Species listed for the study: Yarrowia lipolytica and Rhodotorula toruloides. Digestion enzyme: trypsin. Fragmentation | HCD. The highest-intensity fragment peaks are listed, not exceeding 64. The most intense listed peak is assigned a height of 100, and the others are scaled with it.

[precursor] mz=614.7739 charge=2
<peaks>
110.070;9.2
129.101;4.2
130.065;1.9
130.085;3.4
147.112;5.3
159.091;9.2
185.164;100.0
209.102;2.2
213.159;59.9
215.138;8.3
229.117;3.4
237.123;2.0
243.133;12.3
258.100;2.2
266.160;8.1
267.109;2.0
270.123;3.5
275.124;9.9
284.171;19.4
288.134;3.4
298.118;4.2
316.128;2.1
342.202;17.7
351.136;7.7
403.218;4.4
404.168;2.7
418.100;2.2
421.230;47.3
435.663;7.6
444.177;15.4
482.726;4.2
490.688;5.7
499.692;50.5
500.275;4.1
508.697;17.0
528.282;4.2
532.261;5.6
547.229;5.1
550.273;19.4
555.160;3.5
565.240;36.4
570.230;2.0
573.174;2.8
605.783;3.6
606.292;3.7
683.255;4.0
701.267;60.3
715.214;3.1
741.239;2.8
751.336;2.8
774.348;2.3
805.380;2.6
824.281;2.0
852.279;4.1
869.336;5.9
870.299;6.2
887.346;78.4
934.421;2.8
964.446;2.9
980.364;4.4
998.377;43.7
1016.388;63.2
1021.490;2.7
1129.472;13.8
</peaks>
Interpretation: VLEWC[Trioxidation]EHHK - very likely
PTMs: trioxidation on C5
Theoretical neutral mass: 1227.5343 Da
Precursor mass error: -0.8 ppm
Explained intensity: 90%
Backbone bonds with an ion: 8 of 8
Precursor neutral mass: 1227.533 Da
Residues the ladder does not order: none
Fragment ions: {"147.112": "y1 +K", "284.171": "y2 +H", "421.230": "y3 +H", "550.273": "y4 +E", "701.267": "y5 +C[Trioxidation]", "351.136": "y5^2", "887.346": "y6 +W", "444.177": "y6^2", "1016.388": "y7 +E", "508.697": "y7^2", "1129.472": "y8 +L", "565.240": "y8^2", "213.159": "b2 +VL", "342.202": "b3 +E", "528.282": "b4 +W", "129.101": "y1-H2O", "130.085": "y1-NH3", "266.160": "y2-H2O", "403.218": "y3-H2O", "532.261": "y4-H2O", "683.255": "y5-H2O", "869.336": "y6-H2O", "435.663": "y6-NH3^2", "998.377": "y7-H2O", "499.692": "y7-H2O^2", "185.164": "a2", "215.138": "internal LE-CO", "243.133": "internal LE", "267.109": "internal EH", "275.124": "internal HH", "288.134": "internal EW-CO", "298.118": "internal EW-H2O", "316.128": "internal EW", "404.168": "internal EHH", "418.100": "internal C[Trioxidation]EH", "555.160": "internal C[Trioxidation]EHH", "110.070": "immonium H", "159.091": "immonium W"}